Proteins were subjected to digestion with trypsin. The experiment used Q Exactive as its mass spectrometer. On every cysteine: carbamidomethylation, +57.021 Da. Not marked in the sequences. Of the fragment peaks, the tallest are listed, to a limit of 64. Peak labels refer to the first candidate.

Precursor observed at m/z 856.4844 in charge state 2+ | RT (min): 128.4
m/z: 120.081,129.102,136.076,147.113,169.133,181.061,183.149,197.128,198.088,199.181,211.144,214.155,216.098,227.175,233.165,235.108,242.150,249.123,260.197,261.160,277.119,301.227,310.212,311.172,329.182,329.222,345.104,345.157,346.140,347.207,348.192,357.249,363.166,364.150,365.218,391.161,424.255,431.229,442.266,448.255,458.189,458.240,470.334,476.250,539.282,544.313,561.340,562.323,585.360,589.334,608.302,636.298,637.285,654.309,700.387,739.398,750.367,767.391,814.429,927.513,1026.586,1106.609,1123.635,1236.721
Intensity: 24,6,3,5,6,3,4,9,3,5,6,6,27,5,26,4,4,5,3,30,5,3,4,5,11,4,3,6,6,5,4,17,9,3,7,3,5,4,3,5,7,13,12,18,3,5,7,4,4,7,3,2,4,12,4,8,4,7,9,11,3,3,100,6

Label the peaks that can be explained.
147.113  y1
260.197  y2
357.249  y3
470.334  y4
585.360  y5
700.387  y6
814.429  y7
927.513  y8
1026.586  y9
1123.635  y10
562.323  y10 2+
1236.721  y11
261.160  b2
348.192  b3
476.250  b4
589.334  b5
129.102  y1-H2O
1106.609  y10-NH3
458.240  b4-H2O
233.165  a2
448.255  a4
561.340  a5
169.133  internal PV-CO
183.149  internal IP-CO
197.128  internal PV
198.088  internal SQ-H2O
211.144  internal IP
214.155  internal QI-CO
216.098  internal SQ
235.108  internal FS
242.150  internal QI
310.212  internal IPV
311.172  internal SQI-H2O
329.182  internal SQI
345.104  internal NDD
345.157  internal FSQ-H2O
363.166  internal FSQ
424.255  internal PVIN
458.189  internal INDD
539.282  internal PVIND
654.309  internal PVINDD
120.081  imm F

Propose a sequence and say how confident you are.
LFSQIPVINDDLPLK (prob. 0.99)

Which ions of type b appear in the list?
b2, b3, b4 and b5.

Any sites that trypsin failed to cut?
No missed sites.